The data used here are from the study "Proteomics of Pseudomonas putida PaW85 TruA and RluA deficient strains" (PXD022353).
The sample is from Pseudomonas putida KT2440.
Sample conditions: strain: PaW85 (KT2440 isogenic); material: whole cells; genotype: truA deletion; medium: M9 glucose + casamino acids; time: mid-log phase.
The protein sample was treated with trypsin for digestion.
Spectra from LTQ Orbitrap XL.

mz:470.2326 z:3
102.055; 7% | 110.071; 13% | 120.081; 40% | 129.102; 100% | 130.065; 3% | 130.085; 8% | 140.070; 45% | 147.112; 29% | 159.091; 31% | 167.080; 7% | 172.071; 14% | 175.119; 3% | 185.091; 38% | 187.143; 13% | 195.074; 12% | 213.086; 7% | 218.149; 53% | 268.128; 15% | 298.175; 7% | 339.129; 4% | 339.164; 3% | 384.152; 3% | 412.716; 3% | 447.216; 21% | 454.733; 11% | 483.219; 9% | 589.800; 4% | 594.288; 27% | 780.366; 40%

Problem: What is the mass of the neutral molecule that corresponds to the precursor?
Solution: The calculation (m/z − 1.00728) × 3 returns 1407.676 Da.

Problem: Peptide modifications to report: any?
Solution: Negative.

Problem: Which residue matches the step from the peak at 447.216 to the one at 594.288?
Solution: The separation is 147.072, consistent with phenylalanine (F) at residue mass 147.068.

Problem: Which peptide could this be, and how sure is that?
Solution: ETGNVKWFNDAK (prob. 99%)

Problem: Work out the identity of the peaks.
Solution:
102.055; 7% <a1> | 110.071; 13% <n/a> | 120.081; 40% <immonium F> | 129.102; 100% <y1-H2O> | 130.065; 3% <n/a> | 130.085; 8% <y1-NH3> | 140.070; 45% <n/a> | 147.112; 29% <y1> | 159.091; 31% <immonium W> | 167.080; 7% <n/a> | 172.071; 14% <internal-GN> | 175.119; 3% <n/a> | 185.091; 38% <n/a> | 187.143; 13% <n/a> | 195.074; 12% <n/a> | 213.086; 7% <b2-H2O> | 218.149; 53% <y2> | 268.128; 15% <n/a> | 298.175; 7% <n/a> | 339.129; 4% <n/a> | 339.164; 3% <n/a> | 384.152; 3% <b4-H2O> | 412.716; 3% <n/a> | 447.216; 21% <y4> | 454.733; 11% <y7(2+)> | 483.219; 9% <b5-H2O> | 589.800; 4% <y10(2+)> | 594.288; 27% <y5> | 780.366; 40% <y6>

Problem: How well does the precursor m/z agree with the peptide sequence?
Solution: Expected m/z 470.2334; deviation -1.6 ppm.

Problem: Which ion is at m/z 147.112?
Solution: The identity of the m/z 147.112 peak is y1: the last residue (K), charge 1+.

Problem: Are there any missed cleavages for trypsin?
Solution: 1 altogether: after K6.